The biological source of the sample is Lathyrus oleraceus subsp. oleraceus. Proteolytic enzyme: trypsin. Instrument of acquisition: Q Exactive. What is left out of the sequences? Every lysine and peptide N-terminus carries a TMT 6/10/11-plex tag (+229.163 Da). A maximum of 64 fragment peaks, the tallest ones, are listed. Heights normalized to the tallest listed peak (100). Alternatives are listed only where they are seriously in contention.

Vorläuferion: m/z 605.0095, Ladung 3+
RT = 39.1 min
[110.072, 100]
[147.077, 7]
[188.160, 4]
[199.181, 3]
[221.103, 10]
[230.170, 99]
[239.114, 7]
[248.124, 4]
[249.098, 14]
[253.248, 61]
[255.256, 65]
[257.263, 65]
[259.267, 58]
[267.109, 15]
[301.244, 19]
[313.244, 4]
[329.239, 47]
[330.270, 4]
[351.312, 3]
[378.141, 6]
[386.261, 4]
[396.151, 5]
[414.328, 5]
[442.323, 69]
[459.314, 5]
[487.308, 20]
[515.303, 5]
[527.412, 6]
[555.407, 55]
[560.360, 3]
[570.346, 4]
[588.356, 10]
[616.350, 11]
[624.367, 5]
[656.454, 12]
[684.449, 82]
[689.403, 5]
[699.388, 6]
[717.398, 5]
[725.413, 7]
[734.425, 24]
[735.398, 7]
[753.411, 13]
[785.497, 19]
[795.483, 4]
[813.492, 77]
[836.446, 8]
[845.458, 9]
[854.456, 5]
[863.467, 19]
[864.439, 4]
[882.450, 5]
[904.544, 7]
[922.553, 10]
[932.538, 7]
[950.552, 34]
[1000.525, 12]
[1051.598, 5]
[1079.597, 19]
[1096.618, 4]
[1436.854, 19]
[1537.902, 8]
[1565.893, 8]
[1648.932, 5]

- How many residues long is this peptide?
  The peptide is 11 residues long.

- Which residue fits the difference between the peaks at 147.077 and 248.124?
  Gap of 101.047 observed, consistent with residue mass 101.048 for threonine (T).

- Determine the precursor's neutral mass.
  From (m/z − 1.00728) × 3 we get 1812.007 Da.

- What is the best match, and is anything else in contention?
  VLLEEHEKETQ
Certainty: 0.99

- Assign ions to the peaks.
  immonium H = 110.072; y1 = 147.077; whole tag = 230.170; int(EH-28) = 239.114; y2 = 248.124; int(EH-18) = 249.098; int(EH) = 267.109; a1 = 301.244; b1 = 329.239; int(EEH-18) = 378.141; int(EEH) = 396.151; a2 = 414.328; b2 = 442.323; int(EK-28) = 459.314; int(EK) = 487.308; a3 = 527.412; b3 = 555.407; int(KET-18) = 570.346; int(KET) = 588.356; int(EKE) = 616.350; int(HEK) = 624.367; a4 = 656.454; b4 = 684.449; y4-17 = 717.398; y4 = 734.425; int(EHEK) = 753.411; a5 = 785.497; b5-18 = 795.483; b5 = 813.492; y5-18 = 845.458; y5 = 863.467; a6 = 922.553; b6-18 = 932.538; b6 = 950.552; y6 = 1000.525; a7 = 1051.598; b7 = 1079.597; b8 = 1436.854; a9 = 1537.902; b9 = 1565.893; b10-18 = 1648.932

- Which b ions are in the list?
  b1, b2, b3, b4, b5, b6, b7, b8 and b9.

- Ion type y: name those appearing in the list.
  y1, y2, y4, y5 and y6.